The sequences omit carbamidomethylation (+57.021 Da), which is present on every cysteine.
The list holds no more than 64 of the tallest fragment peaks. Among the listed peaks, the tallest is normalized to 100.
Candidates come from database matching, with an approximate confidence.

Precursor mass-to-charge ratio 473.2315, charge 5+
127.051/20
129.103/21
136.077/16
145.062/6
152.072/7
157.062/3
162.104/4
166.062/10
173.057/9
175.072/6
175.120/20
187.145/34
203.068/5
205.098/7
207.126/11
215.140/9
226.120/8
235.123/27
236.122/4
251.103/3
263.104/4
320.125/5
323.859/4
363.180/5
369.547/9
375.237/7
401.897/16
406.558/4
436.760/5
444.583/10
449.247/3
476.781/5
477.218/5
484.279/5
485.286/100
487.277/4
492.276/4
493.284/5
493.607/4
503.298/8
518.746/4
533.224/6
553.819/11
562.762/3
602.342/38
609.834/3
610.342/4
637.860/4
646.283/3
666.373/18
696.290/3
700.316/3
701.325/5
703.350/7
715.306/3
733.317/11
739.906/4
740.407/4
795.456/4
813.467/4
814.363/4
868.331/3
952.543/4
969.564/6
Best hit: no reliable match

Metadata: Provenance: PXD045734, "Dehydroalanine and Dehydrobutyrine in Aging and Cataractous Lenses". The sample originates from Homo sapiens. Recorded for this sample: material: lens fiber cells; extract: urea-insoluble fraction. The proteins had been digested by trypsin. Precursors were fragmented using HCD; instrument: Q Exactive.